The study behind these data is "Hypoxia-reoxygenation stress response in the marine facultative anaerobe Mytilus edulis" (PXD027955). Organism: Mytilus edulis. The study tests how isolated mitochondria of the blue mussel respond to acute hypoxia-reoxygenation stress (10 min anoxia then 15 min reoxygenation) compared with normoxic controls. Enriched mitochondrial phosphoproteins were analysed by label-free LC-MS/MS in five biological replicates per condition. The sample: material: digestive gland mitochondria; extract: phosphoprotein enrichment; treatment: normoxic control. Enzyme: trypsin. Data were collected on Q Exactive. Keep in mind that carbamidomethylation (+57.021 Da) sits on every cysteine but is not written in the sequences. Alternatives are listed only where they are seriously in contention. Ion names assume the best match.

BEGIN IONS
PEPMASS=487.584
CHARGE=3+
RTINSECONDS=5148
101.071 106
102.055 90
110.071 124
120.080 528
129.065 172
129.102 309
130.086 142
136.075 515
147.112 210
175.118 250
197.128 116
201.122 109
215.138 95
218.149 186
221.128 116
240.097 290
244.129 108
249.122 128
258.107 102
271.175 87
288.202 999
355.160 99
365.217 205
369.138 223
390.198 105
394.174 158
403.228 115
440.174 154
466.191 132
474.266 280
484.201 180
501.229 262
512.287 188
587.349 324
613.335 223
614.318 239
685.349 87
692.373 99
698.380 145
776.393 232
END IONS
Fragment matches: y1 147.11 | y2 218.15 | y3 365.22 | y4 512.29 | y5 613.34 | y6 776.39 | b2 244.13 | b4 501.23 | b5 614.32 | b6 685.35 | y1-H2O 129.10 | y1-NH3 130.09 | y2-NH3 201.12 | b3-H2O 355.16 | b4-NH3 484.20 | internal TF-CO 221.13 | internal EQ-H2O 240.10 | internal TF 249.12 | internal EQ 258.11 | imm Q 101.07 | imm E 102.06 | imm F 120.08 | imm Y 136.08
Call: KDEQIAYTFFAK
Chance of being right: 0.99
Modified residues: none
Chemical formula: C69H101N15O20
Calculated monoisotopic mass: 1459.7347 Da
Share of listed intensity explained: 57%
Protein's organism: Mytilus edulis